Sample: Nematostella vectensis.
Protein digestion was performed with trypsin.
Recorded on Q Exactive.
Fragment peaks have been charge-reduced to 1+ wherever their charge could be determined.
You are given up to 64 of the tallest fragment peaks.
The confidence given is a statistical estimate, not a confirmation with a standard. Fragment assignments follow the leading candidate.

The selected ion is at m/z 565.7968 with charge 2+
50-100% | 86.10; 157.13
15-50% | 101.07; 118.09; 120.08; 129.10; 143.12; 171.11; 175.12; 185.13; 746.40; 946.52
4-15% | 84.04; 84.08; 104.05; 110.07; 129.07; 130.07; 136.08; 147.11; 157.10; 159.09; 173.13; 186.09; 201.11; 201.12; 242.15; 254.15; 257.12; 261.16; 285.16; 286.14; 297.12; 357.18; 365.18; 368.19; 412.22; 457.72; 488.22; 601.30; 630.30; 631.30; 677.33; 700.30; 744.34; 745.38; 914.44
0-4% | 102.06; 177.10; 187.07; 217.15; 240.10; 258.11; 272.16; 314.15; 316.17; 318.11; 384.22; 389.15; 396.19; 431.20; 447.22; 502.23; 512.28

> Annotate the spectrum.
imm L/I (86.10); y(1) (118.09); b(2) (171.11); a(2) (143.12); imm Q (101.07); b(5) (488.22); b(3) (286.14); b(9) (914.44); b(4) (357.18); imm Q-NH3 (84.04); imm M (104.05); b(6) (601.30); internal QGV (285.16); internal ADA (258.11); internal DAML (431.20); internal QQG (314.15); y(2) (217.15); internal AML (316.17); internal DAM (318.11); internal ADAM (389.15)

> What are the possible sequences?
VADAMLQQGVV 0.99

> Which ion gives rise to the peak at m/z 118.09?
Peak m/z 118.09 -> y(1): the last residue (V), charge 1+.